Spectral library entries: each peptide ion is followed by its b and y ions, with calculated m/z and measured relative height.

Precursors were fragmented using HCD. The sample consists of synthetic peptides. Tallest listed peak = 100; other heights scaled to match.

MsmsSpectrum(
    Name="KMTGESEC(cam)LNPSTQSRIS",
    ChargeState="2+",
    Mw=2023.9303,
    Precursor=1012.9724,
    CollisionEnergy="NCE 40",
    m_z=np.array([875.458,989.501,1102.585,1262.616,462.267,590.326,691.373,260.143,778.405,375.235,547.254,361.190,763.329,1391.658,1478.690,634.286,1150.487,106.050]),
    rel=np.array([100,41,16,16,13,13,13,12,11,7,7,6,5,5,5,4,3,2]),
    label=["y8","y9","y10","y11","y4","y5","y6","b2","y7","y3","b5","b3","b7","y12","y13","b6","b10","y1"]
)

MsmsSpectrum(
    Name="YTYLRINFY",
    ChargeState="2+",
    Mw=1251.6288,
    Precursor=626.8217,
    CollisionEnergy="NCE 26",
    m_z=np.array([988.525,924.494,265.118,1089.573,825.462,1071.562,329.150,182.081,712.378,536.285,697.367,810.451,462.751,494.766,428.182,443.193,541.266,545.290,556.277]),
    rel=np.array([100,37,36,28,26,26,22,21,19,10,10,10,7,5,4,2,1,1,1]),
    label=["y7","b7","b2","y8","y6","b8","y2","y1","y5","b8^2","b5","b6","b7^2","y7^2","b3","y3","b4","y8^2","y4"]
)

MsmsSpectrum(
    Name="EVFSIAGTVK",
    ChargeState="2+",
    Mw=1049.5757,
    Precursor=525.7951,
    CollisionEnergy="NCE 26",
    m_z=np.array([822.472,675.404,475.287,588.372,229.118,411.740,404.250,147.113,246.181,347.229,376.187,338.205,921.540,463.219]),
    rel=np.array([100,80,71,40,33,30,20,5,3,3,3,2,2,1]),
    label=["y8","y7","y5","y6","b2","y8^2","y4","y1","y2","y3","b3","y7^2","y9","b4"]
)

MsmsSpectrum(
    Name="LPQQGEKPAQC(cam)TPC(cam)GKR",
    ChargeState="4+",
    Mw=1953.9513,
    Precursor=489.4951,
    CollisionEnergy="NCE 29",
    m_z=np.array([614.630,617.319,587.776,392.187,309.163,582.279,496.906,744.856,808.885,539.593,360.235,520.266,619.303,653.325,878.397,211.144,175.119,503.731,718.366,539.250,439.702,467.261,475.259,651.824,434.885,781.420,872.914,339.203,359.687,1174.546,524.283,594.287,669.827,716.345,1006.456]),
    rel=np.array([100,63,35,22,19,14,13,13,13,11,9,9,8,8,8,7,6,6,6,5,4,4,4,4,3,3,3,2,2,2,1,1,1,1,1]),
    label=["y16^3","y5","y10^2","y10^3","y5^2","y15^3","y13^3","y13^2","y14^2","y14^3","y3","y4","b11^2","b6","y7","b2","y1","y8^2","y6","y9^2","y7^2","b4","b9^2","y11^2","y11^3","b7","y15^2","b3","y6^2","y10","b5","b16^3","b12^2","y12^2","y8"]
)

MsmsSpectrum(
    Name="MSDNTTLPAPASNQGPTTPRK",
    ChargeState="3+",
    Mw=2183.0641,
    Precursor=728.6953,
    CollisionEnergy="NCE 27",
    m_z=np.array([711.378,627.333,767.920,818.444,868.968,756.436,983.503,1027.019,1253.660,1421.750,219.080,662.852,925.990,400.267,699.415,334.107,448.150,549.197,763.329,543.289,884.495,998.538,1085.570,1156.607,378.722,501.314,931.419,1324.697]),
    rel=np.array([100,38,23,17,9,8,8,8,8,8,5,5,5,4,4,3,3,3,3,2,2,2,2,2,1,1,1,1]),
    label=["y14^2","y12^2","y15^2","y16^2","y17^2","y7","y19^2","y20^2","y12","y14","b2","y13^2","y18^2","y3","y6","b3","b4","b5","b7","y10^2","y8","y9","y10","y11","y7^2","y4","b9","y13"]
)

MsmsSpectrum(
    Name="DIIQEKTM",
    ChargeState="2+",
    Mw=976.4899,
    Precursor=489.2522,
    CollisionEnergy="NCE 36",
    m_z=np.array([150.058,229.118,636.302,379.201,508.244,749.386,251.106,375.197,342.202,828.446,318.655,414.727]),
    rel=np.array([100,49,23,21,21,19,12,12,6,4,2,2]),
    label=["y1","b2","y5","y3","y4","y6","y2","y6^2","b3","b7","y5^2","b7^2"]
)

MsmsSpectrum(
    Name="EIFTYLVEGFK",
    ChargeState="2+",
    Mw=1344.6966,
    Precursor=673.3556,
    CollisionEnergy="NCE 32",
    m_z=np.array([855.461,692.398,1103.577,956.509,579.314,480.245,243.134,351.203,147.113,294.181,390.202,428.234,491.250,654.313,478.758,1216.661]),
    rel=np.array([100,94,85,81,73,64,62,58,14,11,7,4,3,2,1,1]),
    label=["y7","y6","y9","y8","y5","y4","b2","y3","y1","y2","b3","y7^2","b4","b5","y8^2","y10"]
)